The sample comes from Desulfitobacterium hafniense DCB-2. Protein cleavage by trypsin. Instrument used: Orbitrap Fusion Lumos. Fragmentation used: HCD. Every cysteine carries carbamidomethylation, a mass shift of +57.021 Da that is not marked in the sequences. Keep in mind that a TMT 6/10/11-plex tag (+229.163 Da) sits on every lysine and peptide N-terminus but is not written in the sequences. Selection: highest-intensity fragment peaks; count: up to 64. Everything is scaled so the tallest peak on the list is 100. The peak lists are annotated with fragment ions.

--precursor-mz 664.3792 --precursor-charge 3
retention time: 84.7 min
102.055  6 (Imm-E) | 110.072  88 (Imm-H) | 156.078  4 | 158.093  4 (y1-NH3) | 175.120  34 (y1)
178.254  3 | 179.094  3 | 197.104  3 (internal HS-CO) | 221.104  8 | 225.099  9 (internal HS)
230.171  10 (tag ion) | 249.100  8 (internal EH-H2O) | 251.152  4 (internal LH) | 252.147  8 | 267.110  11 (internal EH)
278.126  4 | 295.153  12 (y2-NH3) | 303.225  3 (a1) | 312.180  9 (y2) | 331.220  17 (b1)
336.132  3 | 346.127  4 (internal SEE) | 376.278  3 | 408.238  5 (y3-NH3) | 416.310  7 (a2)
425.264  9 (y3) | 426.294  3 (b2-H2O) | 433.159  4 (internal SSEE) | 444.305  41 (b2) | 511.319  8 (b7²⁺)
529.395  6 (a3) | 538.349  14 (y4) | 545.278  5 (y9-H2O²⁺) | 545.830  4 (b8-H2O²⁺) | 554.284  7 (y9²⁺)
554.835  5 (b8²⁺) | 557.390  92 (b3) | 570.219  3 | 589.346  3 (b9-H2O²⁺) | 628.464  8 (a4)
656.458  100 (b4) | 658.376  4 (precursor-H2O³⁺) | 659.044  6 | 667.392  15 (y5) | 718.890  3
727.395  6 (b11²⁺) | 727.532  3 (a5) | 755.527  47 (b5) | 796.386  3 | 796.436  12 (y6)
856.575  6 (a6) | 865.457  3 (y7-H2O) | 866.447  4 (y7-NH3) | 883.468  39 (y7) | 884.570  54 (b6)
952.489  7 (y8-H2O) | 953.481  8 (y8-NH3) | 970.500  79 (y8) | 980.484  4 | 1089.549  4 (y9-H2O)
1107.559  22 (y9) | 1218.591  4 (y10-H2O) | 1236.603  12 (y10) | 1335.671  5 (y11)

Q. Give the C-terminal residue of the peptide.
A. Arginine (R)

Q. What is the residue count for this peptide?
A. It contains 15 residues.

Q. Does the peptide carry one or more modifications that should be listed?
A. Negative.

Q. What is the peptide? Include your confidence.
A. TILVVEHSSEEILHR (confidence 99%)